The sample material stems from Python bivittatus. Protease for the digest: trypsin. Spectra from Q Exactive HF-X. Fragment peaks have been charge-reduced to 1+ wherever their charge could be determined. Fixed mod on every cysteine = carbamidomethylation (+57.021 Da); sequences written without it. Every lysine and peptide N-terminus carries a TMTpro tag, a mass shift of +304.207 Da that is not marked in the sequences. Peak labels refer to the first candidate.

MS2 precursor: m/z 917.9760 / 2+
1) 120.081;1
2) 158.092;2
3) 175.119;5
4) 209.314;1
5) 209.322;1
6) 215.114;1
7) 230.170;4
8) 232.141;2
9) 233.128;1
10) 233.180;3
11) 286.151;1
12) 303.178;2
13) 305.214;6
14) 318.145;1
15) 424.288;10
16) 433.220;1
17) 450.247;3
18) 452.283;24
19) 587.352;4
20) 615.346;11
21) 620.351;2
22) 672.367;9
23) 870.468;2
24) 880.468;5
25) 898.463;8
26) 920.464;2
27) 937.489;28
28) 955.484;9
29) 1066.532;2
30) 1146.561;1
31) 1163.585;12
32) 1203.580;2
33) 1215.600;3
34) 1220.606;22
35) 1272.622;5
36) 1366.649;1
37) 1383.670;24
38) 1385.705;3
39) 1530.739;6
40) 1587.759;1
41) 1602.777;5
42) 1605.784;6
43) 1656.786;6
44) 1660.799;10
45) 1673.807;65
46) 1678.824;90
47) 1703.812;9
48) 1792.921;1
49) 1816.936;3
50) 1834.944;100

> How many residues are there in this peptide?
Number of residues: 14.

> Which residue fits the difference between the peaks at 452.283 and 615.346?
With a residue mass of 163.063, tyrosine (Y) matches the gap of 163.063.

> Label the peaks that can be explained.
175.119	y1
232.141	y2
303.178	y3
450.247	y4
620.351	y6
880.468	y8
937.489	y9
1066.532	y10
1163.585	y11
1220.606	y12
1383.670	y13
452.283	b1
615.346	b2
672.367	b3
898.463	b5
955.484	b6
1215.600	b8
1272.622	b9
1385.705	b10
158.092	y1-NH3
215.114	y2-NH3
286.151	y3-NH3
433.220	y4-NH3
920.464	y9-NH3
1146.561	y11-NH3
1203.580	y12-NH3
1366.649	y13-NH3
424.288	a1
587.352	a2
870.468	a5
1834.944	precursor
318.145	internal-YGP
120.081	imm. F
305.214	whole tag

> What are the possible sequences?
FYGPEGPYGIFAGR (99%)